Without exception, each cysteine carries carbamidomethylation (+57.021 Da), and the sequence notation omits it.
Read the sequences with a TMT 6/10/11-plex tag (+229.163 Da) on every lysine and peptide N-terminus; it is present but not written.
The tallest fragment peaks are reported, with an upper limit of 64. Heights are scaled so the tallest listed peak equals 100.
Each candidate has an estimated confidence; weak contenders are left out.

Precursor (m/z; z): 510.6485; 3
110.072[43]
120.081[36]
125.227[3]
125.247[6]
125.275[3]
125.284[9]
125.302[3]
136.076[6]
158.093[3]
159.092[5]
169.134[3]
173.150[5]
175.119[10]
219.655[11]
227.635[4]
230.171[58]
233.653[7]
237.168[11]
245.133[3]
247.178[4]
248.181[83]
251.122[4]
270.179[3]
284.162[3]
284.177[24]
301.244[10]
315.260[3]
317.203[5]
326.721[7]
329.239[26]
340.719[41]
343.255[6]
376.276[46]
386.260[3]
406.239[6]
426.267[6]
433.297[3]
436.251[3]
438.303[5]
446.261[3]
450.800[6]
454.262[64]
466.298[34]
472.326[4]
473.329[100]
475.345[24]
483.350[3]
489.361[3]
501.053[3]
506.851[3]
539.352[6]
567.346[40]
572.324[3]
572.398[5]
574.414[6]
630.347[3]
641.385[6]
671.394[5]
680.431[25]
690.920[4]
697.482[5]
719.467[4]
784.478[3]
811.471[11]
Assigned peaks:
473.329: y2
454.262: b2
230.171: tag ion
376.276: y1
110.072: imm H
340.719: b4 2+
567.346: b3
120.081: imm F
680.431: b4
284.177: b3 2+
811.471: b5
237.168: y2 2+
426.267: a2
406.239: b5 2+
539.352: a3
572.398: y3
317.203: b1
227.635: b2 2+
719.467: y4
436.251: b2-H2O
245.133: int. LM
Best candidate: SHILMFVPK
How sure: firm
Molecular formula: C67[13C]8H122N14[15N]2O15S
Monoisotopic mass: 1528.9205 Da
Matched intensity: 61%
Order not fixed by the main ion series: none

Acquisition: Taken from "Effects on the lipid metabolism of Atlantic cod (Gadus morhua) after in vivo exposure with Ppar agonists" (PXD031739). The biological source of the sample is Gadus morhua. The sample: material: liver. The protein sample was treated with trypsin for digestion. The instrument was Q Exactive, and the fragmentation method was HCD.